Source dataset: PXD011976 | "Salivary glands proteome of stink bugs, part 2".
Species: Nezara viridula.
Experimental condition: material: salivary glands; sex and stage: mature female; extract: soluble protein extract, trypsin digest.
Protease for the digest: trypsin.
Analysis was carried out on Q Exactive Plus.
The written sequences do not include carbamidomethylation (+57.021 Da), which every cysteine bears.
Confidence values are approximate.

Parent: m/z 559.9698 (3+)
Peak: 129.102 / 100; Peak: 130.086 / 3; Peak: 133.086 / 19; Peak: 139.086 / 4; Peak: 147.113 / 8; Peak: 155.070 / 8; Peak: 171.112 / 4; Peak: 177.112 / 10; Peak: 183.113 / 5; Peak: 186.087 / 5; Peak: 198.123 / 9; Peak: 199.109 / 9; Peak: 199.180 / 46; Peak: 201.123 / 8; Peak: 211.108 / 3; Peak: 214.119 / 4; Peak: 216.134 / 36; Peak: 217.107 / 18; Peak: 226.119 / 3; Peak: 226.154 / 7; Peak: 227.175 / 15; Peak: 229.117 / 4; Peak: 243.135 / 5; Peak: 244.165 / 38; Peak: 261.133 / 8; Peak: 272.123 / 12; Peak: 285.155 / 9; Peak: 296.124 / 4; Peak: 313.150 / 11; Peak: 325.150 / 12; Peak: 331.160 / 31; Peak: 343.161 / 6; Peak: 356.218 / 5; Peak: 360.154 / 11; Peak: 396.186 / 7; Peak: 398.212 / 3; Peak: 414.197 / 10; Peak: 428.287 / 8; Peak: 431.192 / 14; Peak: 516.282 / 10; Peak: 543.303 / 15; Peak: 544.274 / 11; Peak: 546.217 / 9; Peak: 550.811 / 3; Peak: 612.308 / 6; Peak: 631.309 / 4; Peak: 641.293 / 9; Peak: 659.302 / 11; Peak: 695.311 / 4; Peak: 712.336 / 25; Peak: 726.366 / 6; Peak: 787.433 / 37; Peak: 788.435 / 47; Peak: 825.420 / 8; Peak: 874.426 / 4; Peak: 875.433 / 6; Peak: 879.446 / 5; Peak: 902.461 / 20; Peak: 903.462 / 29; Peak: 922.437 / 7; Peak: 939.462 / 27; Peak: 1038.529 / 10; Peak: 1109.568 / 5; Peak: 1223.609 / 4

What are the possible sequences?
IIEVNAVNIANENHK [99%]

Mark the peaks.
129.102 is y_1-H2O, 130.086 is y_1-NH3, 147.113 is y_1, 199.180 is a_2, 227.175 is b_2, 285.155 is int. VNA, 325.150 is int. EVN-H2O, 343.161 is int. EVN, 356.218 is b_3, 398.212 is y_3, 414.197 is int. EVNA, 612.308 is y_11^2, 641.293 is y_5, 695.311 is y_6-NH3, 712.336 is y_6, 726.366 is y_13^2, 825.420 is y_7, 922.437 is y_8-NH3, 939.462 is y_8, 1038.529 is y_9, 1109.568 is y_10, 1223.609 is y_11
Further peaks fit a co-eluting peptide: SKDPFDALPK [z=2] - 216.134 is b_2, 244.165 is y_2, 331.160 is b_3, 428.287 is y_4, 787.433 is y_7, 874.426 is b_8, 902.461 is y_8